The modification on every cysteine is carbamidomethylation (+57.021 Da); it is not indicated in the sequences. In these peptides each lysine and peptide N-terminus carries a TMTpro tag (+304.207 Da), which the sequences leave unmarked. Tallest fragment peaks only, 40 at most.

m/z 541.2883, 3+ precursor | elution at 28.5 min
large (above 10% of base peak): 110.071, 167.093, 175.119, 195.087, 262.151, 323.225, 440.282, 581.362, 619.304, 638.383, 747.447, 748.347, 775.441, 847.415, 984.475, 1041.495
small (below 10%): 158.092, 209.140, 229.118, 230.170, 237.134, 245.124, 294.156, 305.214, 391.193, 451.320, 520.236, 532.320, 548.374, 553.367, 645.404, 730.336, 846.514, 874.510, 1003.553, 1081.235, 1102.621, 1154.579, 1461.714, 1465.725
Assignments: 175.119 = y1 +R, 262.151 = y2 +S, 391.193 = y3 +E, 520.236 = y4 +E, 619.304 = y5 +V, 748.347 = y6 +E, 847.415 = y7 +V, 984.475 = y8 +H, 1041.495 = y9 +G, 1154.579 = y10 +L, 581.362 = b2 +YL, 638.383 = b3 +G, 775.441 = b4 +H, 874.510 = b5 +V, 1003.553 = b6 +E, 1102.621 = b7 +V, 158.092 = y1-NH3, 245.124 = y2-NH3, 730.336 = y6-H2O, 440.282 = a1, 553.367 = a2, 747.447 = a4, 846.514 = a5, 167.093 = int(GH-CO), 195.087 = int(GH), 209.140 = int(HV-CO), 229.118 = int(VE), 237.134 = int(HV), 294.156 = int(GHV), 110.071 = immonium H, 305.214 = cleaved tag
Best candidate: YLGHVEVEESR (almost certain)
Molecular formula: C65[13C]7H113N17[15N]2O23; Cleavages seen: 10 of 10; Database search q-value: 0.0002; Protein: Numb-like protein (Numbl, A1L1I3); Protein's organism: Rattus norvegicus; Precursor neutral mass: 1620.843 Da; Residues the ladder does not order: none

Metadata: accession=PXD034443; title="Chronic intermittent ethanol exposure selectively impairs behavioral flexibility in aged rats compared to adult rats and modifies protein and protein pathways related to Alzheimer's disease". organism=Rattus norvegicus. Sample details: material: hippocampus; time: young adult (8 weeks old at start); tmt mix: ethanol gavage and water gavage rats; fraction: 21. Digest: trypsin. MS used: Q Exactive HF.